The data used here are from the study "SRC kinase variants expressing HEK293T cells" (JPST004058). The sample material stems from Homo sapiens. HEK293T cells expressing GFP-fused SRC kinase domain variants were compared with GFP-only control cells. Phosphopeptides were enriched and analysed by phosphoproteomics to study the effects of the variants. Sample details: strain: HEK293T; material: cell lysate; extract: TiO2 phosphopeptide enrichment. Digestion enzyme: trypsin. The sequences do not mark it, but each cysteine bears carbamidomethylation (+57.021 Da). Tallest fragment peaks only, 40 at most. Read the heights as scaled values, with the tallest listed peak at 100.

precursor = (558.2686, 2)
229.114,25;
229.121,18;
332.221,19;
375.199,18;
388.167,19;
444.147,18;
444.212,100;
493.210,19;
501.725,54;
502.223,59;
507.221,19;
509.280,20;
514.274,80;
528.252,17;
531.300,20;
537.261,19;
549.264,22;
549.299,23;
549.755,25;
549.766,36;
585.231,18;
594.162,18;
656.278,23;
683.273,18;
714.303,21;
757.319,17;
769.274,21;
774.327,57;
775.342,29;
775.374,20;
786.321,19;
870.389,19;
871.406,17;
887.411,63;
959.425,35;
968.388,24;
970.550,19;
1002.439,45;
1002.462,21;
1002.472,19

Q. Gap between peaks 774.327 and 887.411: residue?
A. Gap: 113.084 | Match: leucine or isoleucine (L/I) | Residue mass: 113.084

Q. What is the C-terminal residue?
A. Residue: arginine (R).

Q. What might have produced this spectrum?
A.
* IDIY[Phospho]AERR (prob. 0.99)

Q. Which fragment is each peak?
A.
* 229.121 = b2
* 444.212 = y6++
* 493.210 = y7-NH3++
* 501.725 = y7++
* 502.223 = y7++ M+1
* 509.280 = prec-H3PO4++
* 514.274 = y4-NH3
* 531.300 = y4
* 549.264 = prec-H2O++
* 549.755 = prec-NH3++
* 585.231 = b4
* 656.278 = b5
* 774.327 = y5
* 870.389 = y6-NH3
* 887.411 = y6
* 1002.439 = y7